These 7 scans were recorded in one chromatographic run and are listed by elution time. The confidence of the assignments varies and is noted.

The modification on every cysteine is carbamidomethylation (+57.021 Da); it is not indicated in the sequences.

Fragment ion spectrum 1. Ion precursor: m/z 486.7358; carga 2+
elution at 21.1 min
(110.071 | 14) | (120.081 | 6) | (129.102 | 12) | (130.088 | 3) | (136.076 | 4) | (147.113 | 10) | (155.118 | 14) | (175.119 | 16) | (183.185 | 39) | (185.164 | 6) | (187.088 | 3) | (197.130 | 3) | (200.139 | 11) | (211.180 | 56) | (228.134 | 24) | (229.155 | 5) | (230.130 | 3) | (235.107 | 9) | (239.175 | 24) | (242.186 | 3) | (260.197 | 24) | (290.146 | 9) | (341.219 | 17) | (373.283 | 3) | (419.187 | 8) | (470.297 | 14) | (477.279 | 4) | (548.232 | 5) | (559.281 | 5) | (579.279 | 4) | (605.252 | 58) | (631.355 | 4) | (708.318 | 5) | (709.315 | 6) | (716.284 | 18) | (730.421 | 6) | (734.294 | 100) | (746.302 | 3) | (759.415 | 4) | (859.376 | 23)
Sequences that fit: unidentified

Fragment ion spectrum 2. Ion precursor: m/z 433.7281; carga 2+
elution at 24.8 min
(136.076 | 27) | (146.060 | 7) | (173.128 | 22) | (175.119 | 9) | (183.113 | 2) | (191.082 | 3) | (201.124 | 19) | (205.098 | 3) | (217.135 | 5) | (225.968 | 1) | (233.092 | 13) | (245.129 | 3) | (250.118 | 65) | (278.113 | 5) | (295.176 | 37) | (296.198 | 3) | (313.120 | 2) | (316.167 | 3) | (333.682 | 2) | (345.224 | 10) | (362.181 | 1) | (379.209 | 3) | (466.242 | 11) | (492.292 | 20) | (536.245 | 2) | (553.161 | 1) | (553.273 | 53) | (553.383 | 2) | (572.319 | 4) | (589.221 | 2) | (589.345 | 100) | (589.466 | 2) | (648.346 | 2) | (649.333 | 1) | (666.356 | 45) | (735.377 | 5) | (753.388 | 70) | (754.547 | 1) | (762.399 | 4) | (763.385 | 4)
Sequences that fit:
1. NYPFAVR - 70%
Assigned peaks: {"136.076": "immonium Y", "175.119": "y1", "217.135": "internal PF-CO", "245.129": "internal PF", "250.118": "a2", "278.113": "b2", "295.176": "y5 2+", "316.167": "internal PFA", "345.224": "y3", "492.292": "y4", "572.319": "y5-NH3", "589.345": "y5", "735.377": "y6-NH3"}

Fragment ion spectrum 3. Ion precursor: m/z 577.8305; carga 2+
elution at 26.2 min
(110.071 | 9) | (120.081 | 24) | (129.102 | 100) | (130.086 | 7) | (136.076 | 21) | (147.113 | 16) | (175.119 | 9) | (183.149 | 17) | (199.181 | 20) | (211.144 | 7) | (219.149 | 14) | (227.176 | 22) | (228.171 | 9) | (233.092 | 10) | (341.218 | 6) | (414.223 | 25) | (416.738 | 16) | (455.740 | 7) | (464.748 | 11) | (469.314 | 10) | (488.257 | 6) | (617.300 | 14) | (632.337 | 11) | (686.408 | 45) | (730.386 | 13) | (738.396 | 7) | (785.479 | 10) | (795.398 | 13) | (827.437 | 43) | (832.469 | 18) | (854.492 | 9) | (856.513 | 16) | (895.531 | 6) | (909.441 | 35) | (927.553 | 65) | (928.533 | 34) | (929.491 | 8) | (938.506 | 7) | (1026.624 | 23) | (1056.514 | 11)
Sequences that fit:
1. ILTPLEANQR - 98%
Assigned peaks: {"175.119": "y1", "199.181": "a2", "227.176": "b2", "414.223": "y7 2+", "455.740": "y8-H2O 2+", "464.748": "y8 2+", "488.257": "y4", "617.300": "y5", "730.386": "y6", "827.437": "y7"}
Likely also present: KVAAVPESLLK (2+), giving y1 147.113, b2 228.171, b5 469.314, y6 686.408, y7 785.479, y8 856.513, b9 895.531, y9 927.553, y10 1026.624

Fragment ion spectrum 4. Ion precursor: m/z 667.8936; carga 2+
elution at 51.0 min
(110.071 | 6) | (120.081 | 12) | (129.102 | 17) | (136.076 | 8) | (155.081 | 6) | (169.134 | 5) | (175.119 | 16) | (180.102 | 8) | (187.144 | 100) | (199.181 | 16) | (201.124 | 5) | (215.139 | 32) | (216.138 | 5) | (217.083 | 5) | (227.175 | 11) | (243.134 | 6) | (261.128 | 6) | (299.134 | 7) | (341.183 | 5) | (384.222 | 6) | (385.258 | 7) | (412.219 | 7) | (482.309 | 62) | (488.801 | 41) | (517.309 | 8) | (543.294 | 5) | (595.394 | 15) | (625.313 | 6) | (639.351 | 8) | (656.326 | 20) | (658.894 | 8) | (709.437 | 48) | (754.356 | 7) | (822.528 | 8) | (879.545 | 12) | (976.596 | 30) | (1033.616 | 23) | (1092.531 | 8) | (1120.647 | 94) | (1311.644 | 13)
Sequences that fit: not identified

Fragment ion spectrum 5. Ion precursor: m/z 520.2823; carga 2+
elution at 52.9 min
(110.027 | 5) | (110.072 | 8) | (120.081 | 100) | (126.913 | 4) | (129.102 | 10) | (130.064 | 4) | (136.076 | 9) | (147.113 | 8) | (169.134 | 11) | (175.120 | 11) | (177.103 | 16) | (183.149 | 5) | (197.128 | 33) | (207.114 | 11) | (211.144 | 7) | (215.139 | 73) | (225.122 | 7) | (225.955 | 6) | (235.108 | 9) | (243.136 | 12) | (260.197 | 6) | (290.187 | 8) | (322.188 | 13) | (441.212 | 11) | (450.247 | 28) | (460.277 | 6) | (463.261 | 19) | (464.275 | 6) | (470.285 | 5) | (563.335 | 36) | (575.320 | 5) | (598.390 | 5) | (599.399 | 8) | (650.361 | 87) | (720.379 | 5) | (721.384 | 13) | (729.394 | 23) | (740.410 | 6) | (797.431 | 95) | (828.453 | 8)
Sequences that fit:
1. EIFSLQFR - 98%
Assigned peaks: {"120.081": "immonium F", "175.120": "y1", "207.114": "internal FS-CO", "215.139": "a2", "225.122": "b2-H2O", "235.108": "internal FS", "243.136": "b2", "322.188": "y2", "450.247": "y3", "563.335": "y4", "650.361": "y5", "797.431": "y6"}

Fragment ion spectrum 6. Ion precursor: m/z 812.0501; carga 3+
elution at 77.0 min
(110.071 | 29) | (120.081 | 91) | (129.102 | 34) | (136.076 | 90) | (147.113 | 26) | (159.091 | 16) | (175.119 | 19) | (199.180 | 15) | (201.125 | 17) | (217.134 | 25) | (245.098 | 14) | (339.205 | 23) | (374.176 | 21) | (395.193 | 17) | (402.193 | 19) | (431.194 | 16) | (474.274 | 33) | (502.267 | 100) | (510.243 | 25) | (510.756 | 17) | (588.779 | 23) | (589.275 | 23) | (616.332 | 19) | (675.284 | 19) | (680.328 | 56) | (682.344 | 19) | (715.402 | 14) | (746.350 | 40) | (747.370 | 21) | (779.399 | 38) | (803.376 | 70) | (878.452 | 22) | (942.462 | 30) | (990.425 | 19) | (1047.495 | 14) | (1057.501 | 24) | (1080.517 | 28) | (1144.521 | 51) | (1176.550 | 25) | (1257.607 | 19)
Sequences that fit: unidentified

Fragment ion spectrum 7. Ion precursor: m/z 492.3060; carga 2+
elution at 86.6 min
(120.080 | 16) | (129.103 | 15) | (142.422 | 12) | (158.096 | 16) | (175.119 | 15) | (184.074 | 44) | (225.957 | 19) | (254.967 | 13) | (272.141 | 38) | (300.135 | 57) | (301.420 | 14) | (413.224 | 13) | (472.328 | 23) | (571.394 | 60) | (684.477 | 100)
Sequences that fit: unknown

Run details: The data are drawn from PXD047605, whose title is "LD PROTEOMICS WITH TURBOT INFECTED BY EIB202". Sample source (organism): Scophthalmus maximus. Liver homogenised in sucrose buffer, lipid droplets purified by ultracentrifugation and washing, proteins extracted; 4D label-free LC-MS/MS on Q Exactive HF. Recorded for this sample: material: liver lipid droplets; time: 48 hours post-injection; treatment: PBS injection (control). The peptides come from proteins digested with trypsin. The instrument was Q Exactive HF, and the fragmentation method was HCD.